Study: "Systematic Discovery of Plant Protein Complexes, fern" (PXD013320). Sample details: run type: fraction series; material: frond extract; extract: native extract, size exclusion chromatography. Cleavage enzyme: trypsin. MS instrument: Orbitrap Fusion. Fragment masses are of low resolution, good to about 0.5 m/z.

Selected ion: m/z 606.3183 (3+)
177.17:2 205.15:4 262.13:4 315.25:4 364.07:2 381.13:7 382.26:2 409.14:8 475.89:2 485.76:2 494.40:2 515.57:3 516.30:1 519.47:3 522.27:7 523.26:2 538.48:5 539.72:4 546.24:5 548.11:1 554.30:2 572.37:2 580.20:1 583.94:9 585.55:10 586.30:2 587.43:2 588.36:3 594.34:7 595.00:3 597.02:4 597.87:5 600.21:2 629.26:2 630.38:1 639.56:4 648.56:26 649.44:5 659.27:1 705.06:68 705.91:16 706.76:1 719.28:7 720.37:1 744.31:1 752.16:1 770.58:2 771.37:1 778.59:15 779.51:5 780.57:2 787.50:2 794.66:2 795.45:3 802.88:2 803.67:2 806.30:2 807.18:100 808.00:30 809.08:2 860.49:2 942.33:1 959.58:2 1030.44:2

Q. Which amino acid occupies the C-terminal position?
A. Arginine, i.e. R.

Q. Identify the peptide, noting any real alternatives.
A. GFGFIEPVLLDGPYHR, firm

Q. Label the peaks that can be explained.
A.
- a2, 177.17
- b2, 205.15
- b3, 262.13
- y5 2+, 315.25
- b4, 409.14
- b5, 522.27
- b5 M+1, 523.26
- y10 2+, 583.94
- b11 2+, 595.00
- y5, 629.26
- y5 M+1, 630.38
- y11 2+, 648.56
- y12 2+, 705.06
- y13 2+, 778.59
- y14 2+, 807.18

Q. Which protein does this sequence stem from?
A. Dirigent protein (KP509_03G052700, A0A8T2V3I1), residues 174 to 189.